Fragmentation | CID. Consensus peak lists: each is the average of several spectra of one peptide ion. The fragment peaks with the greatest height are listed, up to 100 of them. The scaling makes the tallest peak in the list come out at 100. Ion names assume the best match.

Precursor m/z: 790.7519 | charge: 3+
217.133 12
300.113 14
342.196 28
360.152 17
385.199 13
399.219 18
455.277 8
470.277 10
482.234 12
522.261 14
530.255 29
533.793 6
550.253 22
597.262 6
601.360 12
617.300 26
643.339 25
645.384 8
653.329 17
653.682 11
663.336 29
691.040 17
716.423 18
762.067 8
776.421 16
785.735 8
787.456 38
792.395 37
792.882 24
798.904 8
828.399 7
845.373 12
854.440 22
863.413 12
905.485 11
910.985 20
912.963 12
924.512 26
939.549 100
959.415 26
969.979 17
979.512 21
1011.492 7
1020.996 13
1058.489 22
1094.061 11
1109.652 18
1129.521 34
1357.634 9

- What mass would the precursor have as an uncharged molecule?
  M = (m/z − 1.00728) × 3 = 2369.234 Da.

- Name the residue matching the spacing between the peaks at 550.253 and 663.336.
  The two peaks differ by 113.083; this matches leucine or isoleucine (L/I), residue mass 113.084.

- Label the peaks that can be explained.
  * 645.38 = y6
* 716.42 = y7
* 787.46 = y8
* 924.51 = y9
* 533.79 = y11++
* 854.44 = y17++
* 910.99 = y18++
* 979.51 = y19++
* 691.04 = y20+++
* 300.11 = b3
* 550.25 = b5
* 663.34 = b6
* 776.42 = b7
* 617.30 = b11++
* 792.40 = b15++
* 863.41 = b17++
* 912.96 = b18++
* 969.98 = b19++
* 1357.63 = b13-H2O
* 1011.49 = b20-H2O++
* 522.26 = a5

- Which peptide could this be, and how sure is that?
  {"SPDLHLLQEAEAAAHAAVNTLAK": "99%"}